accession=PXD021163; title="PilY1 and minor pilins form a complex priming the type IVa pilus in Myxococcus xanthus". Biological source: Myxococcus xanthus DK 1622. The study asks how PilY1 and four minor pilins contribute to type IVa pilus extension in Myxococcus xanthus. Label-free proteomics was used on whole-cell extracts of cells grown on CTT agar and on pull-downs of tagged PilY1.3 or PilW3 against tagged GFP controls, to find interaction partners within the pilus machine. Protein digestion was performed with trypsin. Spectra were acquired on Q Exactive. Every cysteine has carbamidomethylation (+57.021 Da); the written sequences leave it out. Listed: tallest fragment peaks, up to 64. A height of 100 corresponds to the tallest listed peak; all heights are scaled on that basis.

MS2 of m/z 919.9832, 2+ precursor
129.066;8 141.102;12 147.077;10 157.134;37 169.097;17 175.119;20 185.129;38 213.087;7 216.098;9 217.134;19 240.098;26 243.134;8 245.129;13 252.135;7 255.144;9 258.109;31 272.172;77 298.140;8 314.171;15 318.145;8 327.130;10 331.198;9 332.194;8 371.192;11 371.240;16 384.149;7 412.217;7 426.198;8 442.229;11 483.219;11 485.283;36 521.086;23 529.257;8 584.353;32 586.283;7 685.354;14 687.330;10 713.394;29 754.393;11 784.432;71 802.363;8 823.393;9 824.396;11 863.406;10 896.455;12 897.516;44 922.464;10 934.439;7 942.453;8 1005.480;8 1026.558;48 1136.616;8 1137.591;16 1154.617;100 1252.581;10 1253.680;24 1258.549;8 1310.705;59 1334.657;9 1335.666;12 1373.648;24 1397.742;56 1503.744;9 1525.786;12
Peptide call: ALEQSGVQEIAEVNVPR [near certain, 99%]
Modified residues: none | Theoretical neutral mass: 1837.9534 Da | Share of listed intensity explained: 72% | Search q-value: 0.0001 | Protein's organism: Myxococcus xanthus | Residues whose order the peaks leave open: A1-L2
Annotated peaks: a(2) = 157.134 | y(1) = 175.119 | b(2) = 185.129 | internal-QS = 216.098 | internal-EQ-H2O = 240.098 | internal-LE = 243.134 | y(2)-NH3 = 255.144 | internal-EQ = 258.109 | y(2) = 272.172 | b(3) = 314.171 | internal-LEQ = 371.192 | y(3) = 371.240 | b(4) = 442.229 | y(4) = 485.283 | b(5) = 529.257 | y(5) = 584.353 | b(6) = 586.283 | b(7) = 685.354 | y(6) = 713.394 | y(14)-H2O²⁺ = 754.393 | y(7) = 784.432 | y(8) = 897.516 | b(9) = 942.453 | y(9) = 1026.558 | y(10)-H2O = 1136.616 | y(10)-NH3 = 1137.591 | y(10) = 1154.617 | y(11) = 1253.680 | y(12) = 1310.705 | y(13) = 1397.742 | y(14) = 1525.786